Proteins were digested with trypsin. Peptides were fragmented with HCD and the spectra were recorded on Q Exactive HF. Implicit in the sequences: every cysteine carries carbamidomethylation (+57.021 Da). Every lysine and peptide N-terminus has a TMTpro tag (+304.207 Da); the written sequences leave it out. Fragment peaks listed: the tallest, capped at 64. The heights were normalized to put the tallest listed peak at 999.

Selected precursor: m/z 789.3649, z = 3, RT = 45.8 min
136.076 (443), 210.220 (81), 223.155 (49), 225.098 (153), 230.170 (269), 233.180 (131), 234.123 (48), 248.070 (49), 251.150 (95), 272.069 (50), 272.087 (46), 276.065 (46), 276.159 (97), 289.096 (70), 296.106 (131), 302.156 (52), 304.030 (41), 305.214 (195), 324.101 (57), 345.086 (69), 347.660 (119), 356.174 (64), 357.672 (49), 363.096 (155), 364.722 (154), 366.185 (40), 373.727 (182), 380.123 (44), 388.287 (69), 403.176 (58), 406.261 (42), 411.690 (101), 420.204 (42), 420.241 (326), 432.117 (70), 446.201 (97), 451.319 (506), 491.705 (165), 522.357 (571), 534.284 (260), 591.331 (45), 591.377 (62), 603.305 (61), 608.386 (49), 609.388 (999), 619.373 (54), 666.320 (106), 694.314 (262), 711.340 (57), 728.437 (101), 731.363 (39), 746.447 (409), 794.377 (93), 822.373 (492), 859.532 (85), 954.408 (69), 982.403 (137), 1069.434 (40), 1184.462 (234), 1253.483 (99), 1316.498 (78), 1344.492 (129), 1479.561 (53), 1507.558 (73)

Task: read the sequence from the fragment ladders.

A precursor at m/z 789.3649 with charge 3+ means a neutral mass of 2365.073 Da.

y fragments, read from the C-terminus, starting with one water and one proton (19.018):
y1 451.319: +432.301 = K(+304.21)
y2 522.357: +71.038 = A
y3 609.388: +87.031 = S
y4 746.447: +137.059 = H
y5 859.532: +113.085 = L/I
The gap from the last y ion to the whole peptide (MH+) is 1506.55, which corresponds to an unread stretch

The b series goes from the N-terminus, and its starting value is a proton (1.007):
b1 420.241: +419.234 = D with the terminal +304.21
b2 534.284: +114.043 = N
b3 694.314: +160.030 = C(+57.02)
b4 822.373: +128.059 = Q
b5 982.403: +160.030 = C(+57.02)
b6 1069.434: +87.031 = S
b7 1184.462: +115.028 = D
b8 1344.492: +160.030 = C(+57.02)
b9 1507.558: +163.066 = Y

The matched peptide is DNCQCSDCYLHSAK, calculated mass 2365.075 Da. The steps do not tell L from I, so the letters chosen there are not shown by the ladders.

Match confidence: 99%
Interpreted peaks: 136.076 -> immonium Y | 223.155 -> internal LH-28 | 225.098 -> internal HS | 248.070 -> internal CS | 251.150 -> internal LH | 276.065 -> internal DC | 289.096 -> internal CQ | 296.106 -> internal CY-28 | 305.214 -> intact tag | 324.101 -> internal CY | 345.086 -> internal CSD-18 | 363.096 -> internal CSD | 364.722 -> y4-18(2+) | 373.727 -> y4(2+) | 420.241 -> b1 | 451.319 -> y1 | 522.357 -> y2 | 534.284 -> b2 | 591.377 -> y3-18 | 609.388 -> y3 | 666.320 -> a3 | 694.314 -> b3 | 728.437 -> y4-18 | 746.447 -> y4 | 794.377 -> a4 | 822.373 -> b4 | 859.532 -> y5 | 954.408 -> a5 | 982.403 -> b5 | 1069.434 -> b6 | 1184.462 -> b7 | 1316.498 -> a8 | 1344.492 -> b8 | 1479.561 -> a9 | 1507.558 -> b9